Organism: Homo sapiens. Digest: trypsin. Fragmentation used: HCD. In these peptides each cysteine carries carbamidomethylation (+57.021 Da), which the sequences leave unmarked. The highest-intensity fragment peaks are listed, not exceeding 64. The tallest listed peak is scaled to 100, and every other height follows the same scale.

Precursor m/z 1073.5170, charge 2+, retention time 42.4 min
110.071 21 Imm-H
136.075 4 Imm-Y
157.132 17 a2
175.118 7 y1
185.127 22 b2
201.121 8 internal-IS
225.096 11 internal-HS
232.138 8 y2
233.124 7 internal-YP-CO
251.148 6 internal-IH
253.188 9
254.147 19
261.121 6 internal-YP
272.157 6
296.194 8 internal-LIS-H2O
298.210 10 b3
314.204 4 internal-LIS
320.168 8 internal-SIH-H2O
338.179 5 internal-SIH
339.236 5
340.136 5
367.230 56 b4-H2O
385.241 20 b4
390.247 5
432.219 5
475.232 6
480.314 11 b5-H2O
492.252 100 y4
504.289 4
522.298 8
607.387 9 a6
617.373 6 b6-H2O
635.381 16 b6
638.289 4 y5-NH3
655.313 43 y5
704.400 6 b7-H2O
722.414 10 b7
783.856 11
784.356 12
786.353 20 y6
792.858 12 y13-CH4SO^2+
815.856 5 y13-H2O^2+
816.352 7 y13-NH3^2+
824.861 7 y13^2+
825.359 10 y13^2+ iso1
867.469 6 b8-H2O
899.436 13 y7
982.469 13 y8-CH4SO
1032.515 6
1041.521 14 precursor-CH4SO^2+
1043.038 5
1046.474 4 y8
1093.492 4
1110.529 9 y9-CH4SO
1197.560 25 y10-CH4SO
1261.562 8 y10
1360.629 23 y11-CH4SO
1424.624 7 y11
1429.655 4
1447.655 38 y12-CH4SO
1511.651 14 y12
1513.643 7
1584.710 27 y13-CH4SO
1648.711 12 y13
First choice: ALISIHSYSQM[Oxidation]LMYPYGR
P(correct): 0.99
Other possibilities: none close
PTMs: oxidation on M11
Molecular formula: C97H148N24O27S2
Cleavages seen: 14 of 17
Taxon: Homo sapiens
Observed mass: 2145.019 Da